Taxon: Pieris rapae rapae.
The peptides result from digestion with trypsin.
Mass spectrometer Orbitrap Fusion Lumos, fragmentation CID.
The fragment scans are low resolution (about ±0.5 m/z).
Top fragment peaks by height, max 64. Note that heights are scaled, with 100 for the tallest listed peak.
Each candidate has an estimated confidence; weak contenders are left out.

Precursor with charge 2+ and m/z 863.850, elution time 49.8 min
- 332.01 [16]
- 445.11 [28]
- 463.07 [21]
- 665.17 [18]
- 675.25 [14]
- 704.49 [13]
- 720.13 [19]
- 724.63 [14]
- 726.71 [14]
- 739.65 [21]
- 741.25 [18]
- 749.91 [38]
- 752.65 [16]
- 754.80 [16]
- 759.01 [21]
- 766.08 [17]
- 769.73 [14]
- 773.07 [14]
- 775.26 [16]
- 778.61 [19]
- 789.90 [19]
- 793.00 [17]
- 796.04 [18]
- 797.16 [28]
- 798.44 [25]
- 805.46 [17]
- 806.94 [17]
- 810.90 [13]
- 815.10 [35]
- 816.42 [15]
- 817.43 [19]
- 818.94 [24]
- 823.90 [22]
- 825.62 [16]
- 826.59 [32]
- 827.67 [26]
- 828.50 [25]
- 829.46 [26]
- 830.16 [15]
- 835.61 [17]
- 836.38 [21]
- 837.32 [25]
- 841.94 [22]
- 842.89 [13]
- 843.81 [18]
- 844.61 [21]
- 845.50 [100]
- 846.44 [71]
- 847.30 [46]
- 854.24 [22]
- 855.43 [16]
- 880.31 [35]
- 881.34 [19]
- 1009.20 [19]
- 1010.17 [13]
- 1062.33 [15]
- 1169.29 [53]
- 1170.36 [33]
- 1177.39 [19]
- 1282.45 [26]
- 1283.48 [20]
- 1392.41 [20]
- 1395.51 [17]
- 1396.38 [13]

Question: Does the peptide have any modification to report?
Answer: Affirmative: carbamidomethylation on the N-terminus, carbamidomethylation on C2, carbamidomethylation on C5 and carbamidomethylation on C13.

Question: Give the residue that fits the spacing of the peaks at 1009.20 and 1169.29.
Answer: A residue mass of 160.03, that of cysteine (C) with carbamidomethylation, matches the observed gap of 160.09.

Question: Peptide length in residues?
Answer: 14 residues.

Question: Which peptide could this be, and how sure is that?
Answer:
1) [Carbamidomethyl]-NC[Carbamidomethyl]LLC[Carbamidomethyl]ESQDSGAC[Carbamidomethyl]R 0.90

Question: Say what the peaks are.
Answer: y10 at 1169.29; y8 at 880.31; y10+i at 1170.36; b3 at 445.11; y11 at 1282.45; y4 at 463.07; y11+i at 1283.48; b12 at 1392.41; y9 at 1009.20; y8+i at 881.34; b9 at 1177.39; y6 at 665.17; y12 at 1395.51; y7-18 at 775.26; b2 at 332.01; b6-17 at 830.16; b8 at 1062.33; y12+i at 1396.38; y9+i at 1010.17